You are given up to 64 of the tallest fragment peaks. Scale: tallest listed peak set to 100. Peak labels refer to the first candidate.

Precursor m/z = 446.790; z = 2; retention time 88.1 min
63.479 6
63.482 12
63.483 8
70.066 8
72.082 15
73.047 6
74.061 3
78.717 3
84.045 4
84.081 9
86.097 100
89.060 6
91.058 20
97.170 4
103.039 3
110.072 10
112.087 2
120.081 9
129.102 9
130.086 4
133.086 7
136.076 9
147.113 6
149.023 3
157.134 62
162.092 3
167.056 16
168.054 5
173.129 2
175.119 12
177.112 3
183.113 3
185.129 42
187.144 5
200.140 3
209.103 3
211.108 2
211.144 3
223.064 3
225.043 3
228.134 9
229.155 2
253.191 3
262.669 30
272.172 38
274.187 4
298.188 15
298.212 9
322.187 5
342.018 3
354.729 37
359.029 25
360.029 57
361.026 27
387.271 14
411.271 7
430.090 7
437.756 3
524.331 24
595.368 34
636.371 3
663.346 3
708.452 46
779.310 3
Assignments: 175.119 y1 | 274.187 y2 | 387.271 y3 | 524.331 y4 | 262.669 y4^2+ | 595.368 y5 | 298.188 y5^2+ | 708.452 y6 | 354.729 y6^2+ | 411.271 y7^2+ | 185.129 b2 | 298.212 b3 | 157.134 a2 | 209.103 int. AH | 322.187 int. LAH | 72.082 immonium V | 86.097 immonium L/I | 110.072 immonium H | 112.087 immonium R-17
Peptide candidates:
#1 AILAHLVR - 0.99
PTMs: none; Chemical formula: C41H73N13O9; Explained intensity: 56%; Bonds covered: 7 of 7; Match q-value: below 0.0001; Organism: Drosophila melanogaster

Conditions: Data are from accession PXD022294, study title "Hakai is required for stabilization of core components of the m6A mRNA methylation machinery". The sample was prepared from Drosophila melanogaster. Experimental condition: strain: S2R+; material: cells; genotype: control knockdown (lacZ dsRNA). Protein digestion was performed with trypsin. Fragmentation by HCD; spectra measured on Q Exactive Plus.